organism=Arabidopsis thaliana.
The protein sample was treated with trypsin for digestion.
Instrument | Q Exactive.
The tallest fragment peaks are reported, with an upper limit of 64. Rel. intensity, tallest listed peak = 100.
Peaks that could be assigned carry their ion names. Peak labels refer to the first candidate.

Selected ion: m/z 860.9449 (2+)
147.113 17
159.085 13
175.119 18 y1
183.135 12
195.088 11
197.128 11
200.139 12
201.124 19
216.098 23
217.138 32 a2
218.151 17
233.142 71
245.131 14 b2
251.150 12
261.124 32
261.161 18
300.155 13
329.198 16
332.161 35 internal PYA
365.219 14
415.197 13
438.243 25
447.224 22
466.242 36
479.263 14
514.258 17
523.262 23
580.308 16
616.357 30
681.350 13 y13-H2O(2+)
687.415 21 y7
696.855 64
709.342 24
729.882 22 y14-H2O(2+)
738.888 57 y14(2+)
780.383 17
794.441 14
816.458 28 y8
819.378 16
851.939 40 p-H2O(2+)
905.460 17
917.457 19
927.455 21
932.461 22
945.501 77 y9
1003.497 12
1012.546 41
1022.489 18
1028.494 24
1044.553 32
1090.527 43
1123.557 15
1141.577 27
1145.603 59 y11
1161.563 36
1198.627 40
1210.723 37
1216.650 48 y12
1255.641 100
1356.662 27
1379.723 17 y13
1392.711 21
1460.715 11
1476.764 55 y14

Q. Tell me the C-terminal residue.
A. Arginine [R].

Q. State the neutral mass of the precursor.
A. With 1.00728 as the proton mass, (m/z − 1.00728) × 2 = 1719.875 Da.

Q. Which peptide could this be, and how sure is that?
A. MIPYATVEEASIALGR
Conf.: very likely
Further peaks fit a co-eluting peptide: FLADLASAIDEEDIAK (2+), giving y1 147.113, y2 218.151, b2 261.161, b4 447.224, y7 819.378, y8 932.461, y9 1003.497, y10 1090.527, y11 1161.563, y14 1460.715